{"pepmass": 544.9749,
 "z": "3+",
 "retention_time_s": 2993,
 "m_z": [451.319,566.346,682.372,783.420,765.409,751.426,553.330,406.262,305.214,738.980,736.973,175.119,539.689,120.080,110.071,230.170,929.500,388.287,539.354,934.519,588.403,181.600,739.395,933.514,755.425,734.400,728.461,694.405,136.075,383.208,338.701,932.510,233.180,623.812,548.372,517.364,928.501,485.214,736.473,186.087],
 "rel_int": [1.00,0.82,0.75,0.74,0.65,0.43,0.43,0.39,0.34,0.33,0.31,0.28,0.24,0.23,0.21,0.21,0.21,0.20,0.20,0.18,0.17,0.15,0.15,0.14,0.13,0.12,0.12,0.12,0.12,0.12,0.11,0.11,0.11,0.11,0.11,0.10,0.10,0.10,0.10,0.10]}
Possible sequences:
  (tmtpro)-TFETVGQDK(tmtpro) 99%
Calculated monoisotopic mass: 1631.9016 Da; Precursor mass error: +0.8 ppm; Share of listed intensity explained: 62%; From protein: Medium-chain acyl-CoA ligase ACSF2, mitochondrial (Acsf2, Q8VCW8); Measured neutral mass: 1631.903 Da; Residues the ladder does not order: none
Peak identities: 120.080 [imm F]; 186.087 [int. GQ]; 305.214 [tag ion]; 338.701 [y3-H2O²⁺]; 406.262 [b1]; 451.319 [y1]; 553.330 [b2]; 566.346 [y2]; 682.372 [b3]; 694.405 [y3]; 734.400 [y4-NH3]; 751.426 [y4]; 755.425 [a4]; 765.409 [b4-H2O]; 783.420 [b4]; 934.519 [y6-NH3]

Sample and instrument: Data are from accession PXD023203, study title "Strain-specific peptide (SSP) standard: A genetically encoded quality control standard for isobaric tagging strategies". The sample under study is from Mus musculus. Sample details: material: liver; mixed channels: liver from 8 mouse strains (129S1/SvImJ, A/J, C57BL/6J, CAST/EiJ, NOD/ShiLtJ, NZO/HlLtJ, PWK/PhJ, WSB/EiJ). Protease: trypsin. Acquisition: HCD on Orbitrap Eclipse.